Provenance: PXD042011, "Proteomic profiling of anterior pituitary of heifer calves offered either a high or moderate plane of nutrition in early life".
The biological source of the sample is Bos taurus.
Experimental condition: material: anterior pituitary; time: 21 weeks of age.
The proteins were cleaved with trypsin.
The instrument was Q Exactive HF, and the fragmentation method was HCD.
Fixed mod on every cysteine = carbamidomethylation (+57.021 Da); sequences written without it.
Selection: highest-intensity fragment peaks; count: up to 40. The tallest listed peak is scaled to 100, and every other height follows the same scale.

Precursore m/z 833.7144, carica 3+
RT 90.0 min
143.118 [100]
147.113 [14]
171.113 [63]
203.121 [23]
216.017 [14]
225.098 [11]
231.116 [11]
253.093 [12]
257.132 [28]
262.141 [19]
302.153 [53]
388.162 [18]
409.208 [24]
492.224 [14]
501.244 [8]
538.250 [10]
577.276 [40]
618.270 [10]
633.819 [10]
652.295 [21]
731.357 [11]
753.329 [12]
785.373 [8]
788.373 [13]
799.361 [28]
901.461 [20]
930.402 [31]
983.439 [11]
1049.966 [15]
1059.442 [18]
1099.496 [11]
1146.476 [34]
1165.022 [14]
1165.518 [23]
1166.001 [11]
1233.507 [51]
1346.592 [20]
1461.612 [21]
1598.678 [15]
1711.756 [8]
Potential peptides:
#1 AVMVSHYIHDLSSEMFNEFDK (99%)
Mods: none; Calculated mass: 2498.1246 Da; Backbone bonds with an ion: 17 of 20; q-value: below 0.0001; Neutral mass: 2498.121 Da; Residues whose order the peaks leave open: A1-V2, S5-Y7
Peak assignments:
m/z 143.118: a(2)
m/z 147.113: y(1)
m/z 171.113: b(2)
m/z 203.121: int VM-CO
m/z 225.098: int SH
m/z 231.116: int VM
m/z 253.093: int HD
m/z 262.141: y(2)
m/z 302.153: b(3)
m/z 388.162: int SHY
m/z 409.208: y(3)
m/z 501.244: int SHYI
m/z 538.250: y(4)
m/z 577.276: b(10)++
m/z 633.819: b(11)++
m/z 652.295: y(5)
m/z 785.373: b(14)++
m/z 788.373: b(7)
m/z 799.361: y(6)
m/z 901.461: b(8)
m/z 930.402: y(7)
m/z 1049.966: y(17)++
m/z 1059.442: y(8)
m/z 1099.496: y(18)++
m/z 1146.476: y(9)
m/z 1165.022: y(19)++
m/z 1165.518: y(19)++ 13C
m/z 1233.507: y(10)
m/z 1346.592: y(11)
m/z 1461.612: y(12)
m/z 1598.678: y(13)
m/z 1711.756: y(14)